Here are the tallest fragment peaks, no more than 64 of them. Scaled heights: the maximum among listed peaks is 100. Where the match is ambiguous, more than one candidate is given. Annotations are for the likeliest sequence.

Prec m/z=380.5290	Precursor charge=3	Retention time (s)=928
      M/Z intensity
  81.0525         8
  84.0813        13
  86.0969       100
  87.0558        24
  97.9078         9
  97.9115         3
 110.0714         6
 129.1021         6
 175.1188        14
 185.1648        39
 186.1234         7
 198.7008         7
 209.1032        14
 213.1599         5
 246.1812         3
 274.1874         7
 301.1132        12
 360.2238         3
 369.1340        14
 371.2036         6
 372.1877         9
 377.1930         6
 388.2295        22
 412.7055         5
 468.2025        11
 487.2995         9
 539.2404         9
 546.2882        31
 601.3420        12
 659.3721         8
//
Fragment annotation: 175.1188 (y1) | 274.1874 (y2) | 388.2295 (y3) | 487.2995 (y4) | 601.3420 (y5) | 209.1032 (b2) | 369.1340 (b3) | 468.2025 (b4) | 539.2404 (b5) | 371.2036 (y3-NH3) | 87.0558 (Imm-N) | 110.0714 (Imm-H)
Top hit: AHC(+57.02)VANVNVR
Estimated confidence: 0.99
Calculated monoisotopic mass: 1138.5666 Da
Mass error: -1.2 ppm
Intensity explained: 35%
Bonds covered: 8 of 9
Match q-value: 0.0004
Protein: Neutrophil elastase (ELANE, P08246)
Taxon: Homo sapiens
Neutral mass: 1138.565 Da
Specificity: one end was not made by the enzyme
Order taken from the database: A1-H2

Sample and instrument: The sample originates from Homo sapiens. Quantitative label-free proteomics of neutrophil extracellular trap (NET) proteins released by ultra-pure neutrophils stimulated with PMA (NOX2-dependent) or the calcium ionophore A23187 (NOX2-independent) for 4 h. These runs hold NETs from three healthy donors, each stimulated with both agonists; the wider study also compares rheumatoid arthritis and lupus neutrophils. Neutrophils in RPMI with 2% AB serum stimulated 4 h; NETs released by micrococcal nuclease, captured on Strataclean beads, on-bead trypsin digestion; nanoLC C18 1 h gradient, Q Exactive HF positive DDA top-10 HCD, label-free quantification. Sample conditions: material: neutrophil extracellular trap proteins (nuclease-released); treatment: A23187 (calcium ionophore); dose: 3.8 µM; time: 4 h stimulation; medium: RPMI 1640 with 2% human AB serum. Digest: trypsin.